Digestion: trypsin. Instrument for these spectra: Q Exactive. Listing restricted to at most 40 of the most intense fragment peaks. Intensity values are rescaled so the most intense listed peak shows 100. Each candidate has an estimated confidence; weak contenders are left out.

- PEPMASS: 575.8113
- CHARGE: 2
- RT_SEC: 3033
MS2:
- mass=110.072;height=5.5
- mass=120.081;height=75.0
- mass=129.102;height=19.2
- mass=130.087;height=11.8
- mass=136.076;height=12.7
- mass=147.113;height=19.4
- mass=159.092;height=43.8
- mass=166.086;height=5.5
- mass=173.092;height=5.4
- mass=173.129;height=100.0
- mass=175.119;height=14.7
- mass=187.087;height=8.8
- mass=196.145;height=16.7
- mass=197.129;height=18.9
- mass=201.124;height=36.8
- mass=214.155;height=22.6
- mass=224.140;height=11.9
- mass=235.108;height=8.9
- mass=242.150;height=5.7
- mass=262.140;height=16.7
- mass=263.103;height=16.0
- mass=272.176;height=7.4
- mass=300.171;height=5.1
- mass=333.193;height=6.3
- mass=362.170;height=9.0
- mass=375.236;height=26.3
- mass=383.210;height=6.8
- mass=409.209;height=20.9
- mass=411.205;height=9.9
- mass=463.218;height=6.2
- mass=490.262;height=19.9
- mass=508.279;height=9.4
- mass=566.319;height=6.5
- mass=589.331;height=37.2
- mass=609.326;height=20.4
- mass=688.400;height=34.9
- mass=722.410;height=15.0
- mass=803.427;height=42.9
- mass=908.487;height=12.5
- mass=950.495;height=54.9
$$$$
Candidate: SLFDVVDSIR
Reliability: 0.99
Chemical formula: C51H83N13O17; Theoretical neutral mass: 1149.6030 Da; Intensity explained: 58%; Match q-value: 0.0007; Precursor neutral mass: 1149.608 Da; Order taken from the database: S1-L2, S8-I9
Interpreted peaks:
120.081,immonium F
173.129,a_2
175.119,y_1
201.124,b_2
235.108,FD-CO internal
263.103,FD internal
362.170,FDV internal
375.236,y_3
463.218,b_4
490.262,y_4
589.331,y_5
688.400,y_6
803.427,y_7
950.495,y_8